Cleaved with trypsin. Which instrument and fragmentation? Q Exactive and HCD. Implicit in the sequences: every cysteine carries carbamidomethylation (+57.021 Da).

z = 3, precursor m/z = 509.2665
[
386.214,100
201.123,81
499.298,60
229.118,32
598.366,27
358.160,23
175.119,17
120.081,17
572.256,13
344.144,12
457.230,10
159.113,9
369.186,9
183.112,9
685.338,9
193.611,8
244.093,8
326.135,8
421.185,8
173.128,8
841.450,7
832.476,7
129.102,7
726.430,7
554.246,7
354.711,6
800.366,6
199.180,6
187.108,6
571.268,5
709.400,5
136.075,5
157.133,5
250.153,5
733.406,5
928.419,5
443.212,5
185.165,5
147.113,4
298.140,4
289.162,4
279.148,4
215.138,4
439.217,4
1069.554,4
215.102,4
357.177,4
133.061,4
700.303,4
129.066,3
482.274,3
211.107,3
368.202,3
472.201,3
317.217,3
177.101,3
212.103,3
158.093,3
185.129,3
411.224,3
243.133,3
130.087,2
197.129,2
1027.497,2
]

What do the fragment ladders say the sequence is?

Neutral mass 1524.778 Da (precursor m/z 509.2665, 3+).

The y ions, taken from the C-terminus, build up from water plus a proton (19.018):
y1 175.119: +156.101 = R
y2 289.162: +114.043 = N
y3 386.214: +97.052 = P
y4 499.298: +113.084 = L/I
y5 598.366: +99.068 = V
y6 726.430: +128.064 = Q
y7 841.450: +115.020 = D
y9 1069.554: +228.104 = a gap, perhaps D + L/I, or E + V, or M + P, or N + N
Gap between the last y ion and the whole peptide (MH+): 456.23 = a gap, left open

From a start of one proton (1.007), the b ions read from the N-terminal end:
b2 229.118: +228.111 = a gap, perhaps D + L/I, or E + V, or M + P
b3 358.160: +129.042 = E
b4 457.230: +99.070 = V
b5 572.256: +115.026 = D
b6 685.338: +113.082 = L/I
b7 800.366: +115.028 = D
b8 928.419: +128.053 = Q
b9 1027.497: +99.078 = V

Together the steps give {228.111}EVDLDQVLPNR, with each open stretch written as its mass. L = Leu or Ile.

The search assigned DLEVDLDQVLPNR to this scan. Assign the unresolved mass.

The gap of 228.111 is DL, calculated 228.111.
Total: 1524.778 Da calculated, 1524.778 Da from the precursor.

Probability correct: 0.99
Assignments:
158.093 y1-17
175.119 y1
187.108 int. VD-28
193.611 y3^2+
201.123 a2
211.107 b2-18
212.103 int. PN
215.102 int. VD
215.138 int. LE-28
229.118 b2
243.133 int. LE
244.093 int. DQ
250.153 y4^2+
289.162 y2
326.135 int. EVD-18
344.144 int. EVD
357.177 int. LDQ
358.160 b3
368.202 y3-18
369.186 y3-17
386.214 y3
439.217 b4-18
443.212 int. VDLD
457.230 b4
472.201 int. DLDQ
482.274 y4-17
499.298 y4
554.246 b5-18
572.256 b5
598.366 y5
685.338 b6
709.400 y6-17
726.430 y6
800.366 b7
841.450 y7
928.419 b8
1027.497 b9
1069.554 y9